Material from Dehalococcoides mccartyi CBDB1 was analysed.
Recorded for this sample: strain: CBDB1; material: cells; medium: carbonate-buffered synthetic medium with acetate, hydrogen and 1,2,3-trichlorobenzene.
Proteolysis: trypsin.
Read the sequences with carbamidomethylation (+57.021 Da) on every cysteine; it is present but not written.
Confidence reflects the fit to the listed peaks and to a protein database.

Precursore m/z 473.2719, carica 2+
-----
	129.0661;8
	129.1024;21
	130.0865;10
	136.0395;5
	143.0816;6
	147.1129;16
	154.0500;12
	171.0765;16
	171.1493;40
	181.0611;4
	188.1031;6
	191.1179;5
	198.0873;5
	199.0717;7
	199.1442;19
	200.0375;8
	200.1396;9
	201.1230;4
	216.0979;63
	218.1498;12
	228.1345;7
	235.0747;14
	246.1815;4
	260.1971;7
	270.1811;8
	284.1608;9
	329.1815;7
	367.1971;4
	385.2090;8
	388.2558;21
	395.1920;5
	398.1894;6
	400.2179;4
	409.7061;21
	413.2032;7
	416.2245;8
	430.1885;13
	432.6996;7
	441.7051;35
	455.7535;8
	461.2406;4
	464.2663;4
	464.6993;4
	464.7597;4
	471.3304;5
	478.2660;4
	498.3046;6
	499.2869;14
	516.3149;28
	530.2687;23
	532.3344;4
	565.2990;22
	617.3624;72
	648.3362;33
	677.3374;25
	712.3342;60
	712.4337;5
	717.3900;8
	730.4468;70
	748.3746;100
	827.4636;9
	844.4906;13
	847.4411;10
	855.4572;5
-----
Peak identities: 147.11 [y1 +K], 218.15 [y2 +A], 388.26 [y4 +GL], 516.31 [y5 +Q], 617.36 [y6 +T], 730.45 [y7 +L], 844.49 [y8 +N], 216.10 [b2 +TN], 329.18 [b3 +L], 129.10 [y1-H2O], 130.09 [y1-NH3], 200.14 [y2-H2O], 201.12 [y2-NH3], 499.29 [y5-NH3], 712.43 [y7-H2O], 827.46 [y8-NH3], 198.09 [b2-H2O], 199.07 [b2-NH3], 413.20 [b4-NH3], 188.10 [a2], 464.27 [prec-H2O^2+], 464.76 [prec-NH3^2+], 400.22 [internal-LTQG]
Putative IDs:
1. TNLTQGLAK [about even, 50%]
2. TNLTQGIAK [about even, 50%]
Observed mass: 944.529 Da
Likely also present: VVAFNGSPR [z=2] - 199.14 [b2], 270.18 [b3], 416.22 [y4], 530.27 [y5], 677.34 [y6], 748.37 [y7], 847.44 [y8]